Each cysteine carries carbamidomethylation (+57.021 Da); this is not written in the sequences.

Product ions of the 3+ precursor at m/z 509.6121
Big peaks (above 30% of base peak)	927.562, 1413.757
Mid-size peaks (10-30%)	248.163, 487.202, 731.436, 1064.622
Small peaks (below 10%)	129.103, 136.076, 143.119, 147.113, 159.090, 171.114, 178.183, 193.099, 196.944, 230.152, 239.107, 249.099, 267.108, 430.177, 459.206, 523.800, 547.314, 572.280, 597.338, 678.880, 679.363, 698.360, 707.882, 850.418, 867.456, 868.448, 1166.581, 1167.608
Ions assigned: {"y1": 147.113, "y2": 248.163, "y5": 547.314, "y7": 731.436, "y9": 927.562, "y10": 1064.622, "y11++": 597.338, "y13": 1413.757, "b2": 171.114, "b8": 867.456, "y1-H2O": 129.103, "y2-H2O": 230.152, "a2": 143.119, "int(YEH)": 430.177, "int(GYEH)": 487.202, "Imm-Y": 136.076}
Ranked matches:
1. LGYEHPVAIALDTK - high, 99%
Mods: none
Formula: C70H111N17O21
Calculated monoisotopic mass: 1525.8140 Da
Mass error: +0.3 ppm
Explained intensity: 79%
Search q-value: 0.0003
Protein: Pyruvate kinase (Pyk, O62619)
Neutral mass: 1525.814 Da

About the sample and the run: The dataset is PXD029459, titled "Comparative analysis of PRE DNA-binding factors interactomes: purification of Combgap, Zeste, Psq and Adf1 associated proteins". The sample material stems from Drosophila melanogaster. Recorded for this sample: strain: S2 cells; material: nuclear extract; extract: immunoprecipitation eluate. Digest: trypsin. MS/MS acquired on Orbitrap Fusion Lumos.